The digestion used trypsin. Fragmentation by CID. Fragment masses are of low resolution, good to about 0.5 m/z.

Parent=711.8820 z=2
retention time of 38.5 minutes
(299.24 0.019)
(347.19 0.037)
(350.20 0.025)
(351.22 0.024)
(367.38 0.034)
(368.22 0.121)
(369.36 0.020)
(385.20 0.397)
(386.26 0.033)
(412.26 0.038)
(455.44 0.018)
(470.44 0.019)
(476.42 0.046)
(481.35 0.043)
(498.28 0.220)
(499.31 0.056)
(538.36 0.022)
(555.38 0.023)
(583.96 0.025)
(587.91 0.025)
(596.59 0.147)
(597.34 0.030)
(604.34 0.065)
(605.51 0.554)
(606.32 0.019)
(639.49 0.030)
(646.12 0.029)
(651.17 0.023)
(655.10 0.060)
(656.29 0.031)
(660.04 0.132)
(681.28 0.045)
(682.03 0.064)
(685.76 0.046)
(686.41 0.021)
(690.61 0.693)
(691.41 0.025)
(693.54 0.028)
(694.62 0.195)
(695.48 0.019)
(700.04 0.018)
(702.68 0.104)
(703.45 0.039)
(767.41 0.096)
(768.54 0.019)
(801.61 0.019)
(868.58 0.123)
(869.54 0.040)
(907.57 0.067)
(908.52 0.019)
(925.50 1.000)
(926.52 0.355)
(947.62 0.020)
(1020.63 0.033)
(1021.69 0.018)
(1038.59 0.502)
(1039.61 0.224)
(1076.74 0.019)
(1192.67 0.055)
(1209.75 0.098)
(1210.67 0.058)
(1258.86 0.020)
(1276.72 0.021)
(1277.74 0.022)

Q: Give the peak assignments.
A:
y3: 347.19
b3-H2O: 367.38
b3-NH3: 368.22
b3-NH3 13C: 369.36
b3: 385.20
b3 13C: 386.26
y4: 476.42
b4-NH3: 481.35
b4: 498.28
b4 13C: 499.31
b5-NH3: 538.36
b5: 555.38
y10-H2O^2+: 596.59
y5: 604.34
y10^2+: 605.51
b6-NH3: 639.49
y11^2+: 655.10
parent-H2O^2+: 702.68
y6: 767.41
y6 13C: 768.54
y7: 868.58
y7 13C: 869.54
y8-H2O: 907.57
y8: 925.50
y8 13C: 926.52
b8: 947.62
y9-H2O: 1020.63
y9: 1038.59
y9 13C: 1039.61
y10-NH3: 1192.67
y10: 1209.75
y10 13C: 1210.67
b11: 1276.72

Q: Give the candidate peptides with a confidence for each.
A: NVK(carb)IGTYQESIK (90%)